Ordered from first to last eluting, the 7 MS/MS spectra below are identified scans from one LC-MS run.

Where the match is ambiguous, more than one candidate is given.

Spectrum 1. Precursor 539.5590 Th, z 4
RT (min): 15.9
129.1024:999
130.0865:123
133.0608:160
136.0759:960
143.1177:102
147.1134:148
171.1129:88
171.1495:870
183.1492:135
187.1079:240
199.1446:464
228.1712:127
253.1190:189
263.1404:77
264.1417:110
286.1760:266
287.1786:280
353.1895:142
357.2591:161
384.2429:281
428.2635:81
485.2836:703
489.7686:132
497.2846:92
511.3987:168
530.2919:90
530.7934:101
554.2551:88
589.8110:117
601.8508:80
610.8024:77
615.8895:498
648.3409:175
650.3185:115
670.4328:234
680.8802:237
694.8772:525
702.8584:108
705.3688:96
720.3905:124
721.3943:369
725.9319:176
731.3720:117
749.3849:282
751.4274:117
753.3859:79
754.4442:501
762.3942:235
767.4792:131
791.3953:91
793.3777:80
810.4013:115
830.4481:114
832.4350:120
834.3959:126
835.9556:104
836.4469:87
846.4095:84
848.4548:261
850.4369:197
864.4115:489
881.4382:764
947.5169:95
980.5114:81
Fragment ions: 147.1134 y1; 670.4328 y7; 767.4792 y8; 384.2429 y8 2+; 615.8895 y12 2+; 725.9319 y14 2+; 754.4442 y15 2+; 428.2635 b4; 485.2836 b5; 648.3409 b6; 705.3688 b7; 353.1895 b7 2+; 762.3942 b8; 589.8110 b11 2+; 694.8772 b13 2+; 835.9556 b17 2+; 129.1024 y1-H2O; 130.0865 y1-NH3; 136.0759 imm(Y)
Interpretation: RVTAGYGGYPRPLPGGAKPIK
Match probability: 0.99
Mods: none | Intensity explained: 43% | Cleavages seen: 11 of 20 | Measured neutral mass: 2154.207 Da

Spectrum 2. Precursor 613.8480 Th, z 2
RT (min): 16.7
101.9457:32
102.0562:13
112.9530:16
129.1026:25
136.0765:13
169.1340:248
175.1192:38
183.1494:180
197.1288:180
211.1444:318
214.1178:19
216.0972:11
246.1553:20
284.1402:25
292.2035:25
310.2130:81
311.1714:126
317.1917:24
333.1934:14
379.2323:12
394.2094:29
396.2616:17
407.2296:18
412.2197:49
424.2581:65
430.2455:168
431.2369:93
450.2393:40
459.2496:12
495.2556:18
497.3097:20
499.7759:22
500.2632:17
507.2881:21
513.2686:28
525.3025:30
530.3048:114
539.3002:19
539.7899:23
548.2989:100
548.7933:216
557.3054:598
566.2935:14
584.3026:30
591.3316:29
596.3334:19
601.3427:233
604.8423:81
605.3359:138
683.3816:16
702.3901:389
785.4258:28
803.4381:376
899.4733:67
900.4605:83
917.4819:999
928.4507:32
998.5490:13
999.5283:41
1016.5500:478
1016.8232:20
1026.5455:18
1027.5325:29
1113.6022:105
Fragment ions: 175.1192 y1; 246.1553 y2; 317.1917 y3; 431.2369 y4; 530.3048 y5; 601.3427 y6; 702.3901 y7; 803.4381 y8; 917.4819 y9; 1016.5500 y10; 1113.6022 y11; 557.3054 y11 2+; 211.1444 b2; 310.2130 b3; 424.2581 b4; 525.3025 b5; 785.4258 y8-H2O; 899.4733 y9-H2O; 900.4605 y9-NH3; 450.2393 y9-H2O 2+; 999.5283 y10-NH3; 499.7759 y10-H2O 2+; 500.2632 y10-NH3 2+; 548.2989 y11-H2O 2+; 548.7933 y11-NH3 2+; 292.2035 b3-H2O; 407.2296 b4-NH3; 507.2881 b5-H2O; 183.1494 a2; 396.2616 a4; 497.3097 a5; 604.8423 precursor-H2O 2+; 605.3359 precursor-NH3 2+; 169.1340 internal PV-CO; 197.1288 internal PV; 214.1178 internal VN; 216.0972 internal NT; 311.1714 internal PVN; 412.2197 internal PVNT; 513.2686 internal PVNTT; 584.3026 internal PVNTTA
Interpretation: LPVNTTAVNAAR
Match probability: 0.99
Mods: none | Intensity explained: 90% | Cleavages seen: 11 of 11 | Measured neutral mass: 1225.681 Da

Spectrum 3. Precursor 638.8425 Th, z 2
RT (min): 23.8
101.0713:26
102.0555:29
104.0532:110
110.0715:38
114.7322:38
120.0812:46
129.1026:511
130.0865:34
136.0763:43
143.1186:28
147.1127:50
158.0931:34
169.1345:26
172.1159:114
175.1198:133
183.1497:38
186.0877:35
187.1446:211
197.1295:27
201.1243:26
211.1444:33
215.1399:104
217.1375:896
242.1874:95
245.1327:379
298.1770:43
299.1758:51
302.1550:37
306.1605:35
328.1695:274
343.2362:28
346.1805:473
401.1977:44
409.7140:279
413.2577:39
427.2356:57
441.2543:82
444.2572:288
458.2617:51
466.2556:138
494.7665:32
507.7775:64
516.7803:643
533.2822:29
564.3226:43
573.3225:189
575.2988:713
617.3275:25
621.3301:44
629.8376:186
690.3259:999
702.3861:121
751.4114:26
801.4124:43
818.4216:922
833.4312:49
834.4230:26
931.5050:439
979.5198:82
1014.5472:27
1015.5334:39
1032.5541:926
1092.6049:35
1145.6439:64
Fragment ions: 175.1198 y1; 444.2572 y4; 575.2988 y5; 690.3259 y6; 818.4216 y7; 409.7140 y7 2+; 931.5050 y8; 466.2556 y8 2+; 1032.5541 y9; 516.7803 y9 2+; 1145.6439 y10; 573.3225 y10 2+; 245.1327 b2; 346.1805 b3; 702.3861 b6; 833.4312 b7; 158.0931 y1-NH3; 427.2356 y4-NH3; 401.1977 y7-NH3 2+; 1014.5472 y9-H2O; 1015.5334 y9-NH3; 507.7775 y9-H2O 2+; 564.3226 y10-H2O 2+; 328.1695 b3-H2O; 441.2543 b4-H2O; 217.1375 a2; 629.8376 precursor-H2O 2+; 187.1446 internal IT-CO; 197.1295 internal IT-H2O; 215.1399 internal IT; 242.1874 internal LK; 343.2362 internal TLK; 458.2617 internal TLKD; 104.0532 imm(M)
Interpretation: MITLKDMPTAR
Match probability: 0.99
Mods: none | Intensity explained: 85% | Cleavages seen: 8 of 10 | Measured neutral mass: 1275.670 Da

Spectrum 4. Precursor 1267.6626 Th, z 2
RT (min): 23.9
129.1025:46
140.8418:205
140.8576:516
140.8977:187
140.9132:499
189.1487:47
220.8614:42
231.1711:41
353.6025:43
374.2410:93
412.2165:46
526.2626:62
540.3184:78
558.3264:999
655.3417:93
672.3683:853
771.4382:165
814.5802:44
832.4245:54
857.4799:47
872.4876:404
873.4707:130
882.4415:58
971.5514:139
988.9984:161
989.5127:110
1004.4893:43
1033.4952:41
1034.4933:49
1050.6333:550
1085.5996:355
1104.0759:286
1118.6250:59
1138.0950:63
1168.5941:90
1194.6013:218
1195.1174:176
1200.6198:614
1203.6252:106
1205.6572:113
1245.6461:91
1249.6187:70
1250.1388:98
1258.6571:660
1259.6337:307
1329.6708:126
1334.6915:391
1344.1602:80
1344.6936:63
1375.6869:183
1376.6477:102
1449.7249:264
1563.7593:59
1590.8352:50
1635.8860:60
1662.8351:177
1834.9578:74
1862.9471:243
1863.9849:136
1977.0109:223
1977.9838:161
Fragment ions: 374.2410 y4; 558.3264 y6; 672.3683 y7; 771.4382 y8; 872.4876 y9; 971.5514 y10; 1118.6250 y11; 1205.6572 y12; 1334.6915 y13; 1449.7249 y14; 1104.0759 y21 2+; 1168.5941 y22 2+; 857.4799 b8; 1085.5996 b10; 1200.6198 b11; 1329.6708 b12; 1563.7593 b14; 1662.8351 b15; 882.4415 b16 2+; 1862.9471 b17; 1977.0109 b18; 988.9984 b18 2+; 1194.6013 b23 2+; 129.1025 y1-H2O; 540.3184 y6-H2O; 655.3417 y7-NH3; 1834.9578 a17; 1258.6571 precursor-H2O 2+; 412.2165 internal TVNP
Interpretation: VVESGKTRIDDESFVTVNPSGGLK
Match probability: 0.99
Mods: none | Intensity explained: 62% | Cleavages seen: 14 of 23 | Measured neutral mass: 2533.311 Da

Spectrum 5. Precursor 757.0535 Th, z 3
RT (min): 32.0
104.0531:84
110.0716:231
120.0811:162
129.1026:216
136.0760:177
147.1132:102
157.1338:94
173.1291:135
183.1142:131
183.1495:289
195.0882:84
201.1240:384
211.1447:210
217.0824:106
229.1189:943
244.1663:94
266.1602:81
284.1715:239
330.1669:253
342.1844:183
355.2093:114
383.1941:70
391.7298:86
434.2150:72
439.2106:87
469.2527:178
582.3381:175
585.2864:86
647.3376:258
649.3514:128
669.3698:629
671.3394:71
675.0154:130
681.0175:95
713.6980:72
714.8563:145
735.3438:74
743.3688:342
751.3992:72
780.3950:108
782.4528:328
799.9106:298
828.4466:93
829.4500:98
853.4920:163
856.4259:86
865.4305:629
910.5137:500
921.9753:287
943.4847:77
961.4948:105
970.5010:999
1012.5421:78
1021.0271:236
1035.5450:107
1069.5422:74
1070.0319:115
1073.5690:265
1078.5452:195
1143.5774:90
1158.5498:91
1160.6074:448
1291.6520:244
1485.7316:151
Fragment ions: 147.1132 y1; 284.1715 y2; 355.2093 y3; 469.2527 y4; 582.3381 y5; 669.3698 y6; 782.4528 y7; 391.7298 y7 2+; 853.4920 y8; 910.5137 y9; 1073.5690 y10; 1160.6074 y11; 1291.6520 y12; 714.8563 y13 2+; 1485.7316 y14; 743.3688 y14 2+; 799.9106 y15 2+; 865.4305 y16 2+; 921.9753 y17 2+; 970.5010 y18 2+; 647.3376 y18 3+; 1021.0271 y19 2+; 681.0175 y19 3+; 1078.5452 y20 2+; 229.1189 b2; 330.1669 b3; 671.3394 b6; 129.1026 y1-H2O; 266.1602 y2-H2O; 1143.5774 y11-NH3; 856.4259 y16-H2O 2+; 961.4948 y18-H2O 2+; 1069.5422 y20-H2O 2+; 1070.0319 y20-NH3 2+; 201.1240 a2; 183.1495 internal PI-CO; 195.0882 internal GH; 211.1447 internal PI; 217.0824 internal DT; 342.1844 internal PIM; 439.2106 internal MIGH; 649.3514 internal PIMIGH; 104.0531 imm(M); 110.0716 imm(H); 136.0760 imm(Y)
Interpretation: LDTPIMIGHMSYGALSLNAHK
Match probability: 0.99
Mods: none | Intensity explained: 86% | Cleavages seen: 20 of 20 | Measured neutral mass: 2268.139 Da

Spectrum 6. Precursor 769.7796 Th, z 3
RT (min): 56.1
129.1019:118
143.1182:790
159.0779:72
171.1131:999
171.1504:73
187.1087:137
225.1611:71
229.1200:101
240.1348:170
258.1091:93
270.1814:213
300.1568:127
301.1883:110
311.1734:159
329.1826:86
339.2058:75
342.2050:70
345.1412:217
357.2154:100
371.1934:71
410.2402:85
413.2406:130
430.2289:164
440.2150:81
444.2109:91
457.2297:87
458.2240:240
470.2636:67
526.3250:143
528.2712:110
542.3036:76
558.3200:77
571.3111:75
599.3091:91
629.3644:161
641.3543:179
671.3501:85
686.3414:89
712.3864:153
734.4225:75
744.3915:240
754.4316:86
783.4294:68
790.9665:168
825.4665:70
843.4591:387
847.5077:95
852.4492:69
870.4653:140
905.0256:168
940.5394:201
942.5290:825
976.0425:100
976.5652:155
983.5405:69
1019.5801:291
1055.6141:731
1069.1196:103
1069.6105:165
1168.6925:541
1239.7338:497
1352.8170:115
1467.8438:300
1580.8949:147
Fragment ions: 301.1883 y3; 430.2289 y4; 558.3200 y5; 629.3644 y6; 744.3915 y7; 843.4591 y8; 942.5290 y9; 1055.6141 y10; 1168.6925 y11; 1239.7338 y12; 1352.8170 y13; 1467.8438 y14; 734.4225 y14 2+; 790.9665 y15 2+; 847.5077 y16 2+; 905.0256 y17 2+; 940.5394 y18 2+; 1019.5801 y20 2+; 1069.1196 y21 2+; 171.1131 b2; 270.1814 b3; 357.2154 b4; 129.1019 y1-H2O; 339.2058 b4-H2O; 410.2402 b5-H2O; 143.1182 a2; 159.0779 internal SA; 187.1087 internal VS; 229.1200 internal DI; 258.1091 internal AAD; 300.1568 internal ADI; 311.1734 internal AKE-H2O; 329.1826 internal AKE; 342.2050 internal DII; 345.1412 internal SAAD; 371.1934 internal AADI; 413.2406 internal ADII; 444.2109 internal DAKE; 457.2297 internal DIID
Interpretation: AVVSAADIIDLALIVVDAKEGPK
Match probability: 0.99
Mods: none | Intensity explained: 77% | Cleavages seen: 19 of 22 | Measured neutral mass: 2306.317 Da

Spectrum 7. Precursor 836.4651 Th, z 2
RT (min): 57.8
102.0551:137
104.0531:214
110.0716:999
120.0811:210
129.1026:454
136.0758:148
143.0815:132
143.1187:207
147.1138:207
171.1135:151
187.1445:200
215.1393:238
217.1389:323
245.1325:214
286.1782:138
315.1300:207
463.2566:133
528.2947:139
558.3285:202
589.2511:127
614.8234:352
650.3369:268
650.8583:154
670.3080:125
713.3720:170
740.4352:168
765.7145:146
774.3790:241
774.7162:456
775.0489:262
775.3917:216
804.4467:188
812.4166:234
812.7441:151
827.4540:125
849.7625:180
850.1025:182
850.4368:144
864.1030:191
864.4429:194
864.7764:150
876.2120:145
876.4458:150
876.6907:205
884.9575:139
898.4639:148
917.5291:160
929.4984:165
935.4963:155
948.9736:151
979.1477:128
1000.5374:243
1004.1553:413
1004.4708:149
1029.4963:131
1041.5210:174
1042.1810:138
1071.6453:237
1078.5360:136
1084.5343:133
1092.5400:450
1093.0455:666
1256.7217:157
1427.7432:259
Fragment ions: 143.0815 b2; 589.2511 b6; 929.4984 b9; 1000.5374 b10; 614.8234 b12 2+; 650.3369 b13 2+; 1427.7432 b15; 670.3080 b7-H2O; 827.4540 precursor-H2O 2+; 102.0551 imm(E)
Interpretation: AASTEEVKLALDAAGLL
Match probability: 0.90
Mods: none | Intensity explained: 14% | Cleavages seen: 7 of 16 | Measured neutral mass: 1670.916 Da

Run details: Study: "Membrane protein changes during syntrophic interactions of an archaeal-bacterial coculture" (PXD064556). The study's record names Nitratidesulfovibrio vulgaris str. Hildenborough and Methanococcus maripaludis S2. Recorded for this sample: treatment: monoculture; material: whole cells; medium: CCMA medium, anaerobic, 37 °C; time: stationary phase. The digesting enzyme was trypsin. The fragmentation method was HCD, and the measurements were made on Orbitrap Exploris 480.